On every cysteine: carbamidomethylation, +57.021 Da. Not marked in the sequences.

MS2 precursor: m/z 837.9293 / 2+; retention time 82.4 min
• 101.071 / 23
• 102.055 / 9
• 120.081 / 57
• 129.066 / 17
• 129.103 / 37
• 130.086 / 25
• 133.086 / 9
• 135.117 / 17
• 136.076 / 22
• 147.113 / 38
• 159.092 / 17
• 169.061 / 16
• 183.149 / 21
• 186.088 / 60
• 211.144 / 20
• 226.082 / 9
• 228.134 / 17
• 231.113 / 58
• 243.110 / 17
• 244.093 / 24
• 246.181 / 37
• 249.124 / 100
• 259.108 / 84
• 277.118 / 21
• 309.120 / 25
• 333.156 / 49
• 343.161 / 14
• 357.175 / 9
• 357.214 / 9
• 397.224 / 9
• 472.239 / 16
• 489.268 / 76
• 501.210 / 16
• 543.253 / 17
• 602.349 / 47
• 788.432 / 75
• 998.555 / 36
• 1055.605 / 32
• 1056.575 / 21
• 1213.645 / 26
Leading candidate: EFGQGTGPIWLNEVK
Chance of being right: 99%
PTMs: none
Monoisotopic mass: 1673.8413 Da
Mass error: +1.6 ppm
Matched intensity: 85%
Species: Homo sapiens
Observed mass: 1673.844 Da
Order taken from the database: E1-F2, G3-Q4, G5-T6, P8-I9, N12-E13
Annotated peaks: a2 249.124 | b2-H2O 259.108 | y4 489.268 | y6 788.432 | internal-GQ 186.088 | immonium F 120.081 | internal-FGQ 333.156 | y5 602.349 | y1 147.113 | y1-H2O 129.103 | y2 246.181 | y8 998.555 | y9 1055.605 | y11 1213.645 | y1-NH3 130.086 | internal-NE 244.093 | immonium Q 101.071 | b2 277.118 | internal-PI-CO 183.149 | internal-PI 211.144 | immonium W 159.092 | internal-WLNE 543.253 | internal-LN 228.134 | internal-GQG 243.110 | y4-NH3 472.239 | b5-H2O 501.210 | internal-NEV 343.161 | internal-NE-H2O 226.082 | internal-LNE 357.175 | y3-H2O 357.214 | internal-PIW 397.224 | a1 102.055

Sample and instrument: The sample analysed here came from Homo sapiens. Sample conditions: material: primary macrophages; treatment: influenza A virus infection (H3N2 Udorn); time: 6 h; extract: phosphopeptide enrichment (iron affinity); method: Q Exactive positive DDA top10 HCD, 110 min gradient. Fragmentation by HCD.